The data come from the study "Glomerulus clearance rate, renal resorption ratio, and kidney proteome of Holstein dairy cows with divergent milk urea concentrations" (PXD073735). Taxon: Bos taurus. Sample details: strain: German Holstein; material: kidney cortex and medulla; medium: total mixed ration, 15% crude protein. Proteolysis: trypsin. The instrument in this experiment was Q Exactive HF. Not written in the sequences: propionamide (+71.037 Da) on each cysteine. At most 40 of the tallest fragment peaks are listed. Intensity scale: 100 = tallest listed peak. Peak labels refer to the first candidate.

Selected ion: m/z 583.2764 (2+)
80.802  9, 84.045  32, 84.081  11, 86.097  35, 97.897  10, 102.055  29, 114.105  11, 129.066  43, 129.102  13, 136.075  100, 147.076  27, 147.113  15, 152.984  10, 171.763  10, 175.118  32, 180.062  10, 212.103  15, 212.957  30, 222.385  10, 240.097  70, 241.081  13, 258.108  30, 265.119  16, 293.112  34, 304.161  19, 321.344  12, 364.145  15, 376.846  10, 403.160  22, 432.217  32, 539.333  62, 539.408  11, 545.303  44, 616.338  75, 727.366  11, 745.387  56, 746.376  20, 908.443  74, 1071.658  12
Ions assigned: 84.045 imm. E-H2O, 86.097 imm. L/I, 102.055 a1+, 136.075 imm. Y, 175.118 y1+, 240.097 b2-H2O+, 241.081 b2-NH3+, 258.108 b2+, 265.119 internal YE-CO, 293.112 internal YE, 304.161 y2+, 403.160 b3-H2O+, 432.217 y3+, 545.303 y4+, 616.338 y5+, 727.366 y6-H2O+, 745.387 y6+, 908.443 y7+
Proposed sequence: EQYEALQER
Match probability: 0.99
Modified residues: none
Elemental formula: C49H76N14O19
Monoisotopic mass: 1164.5411 Da
Bonds covered: 7 of 8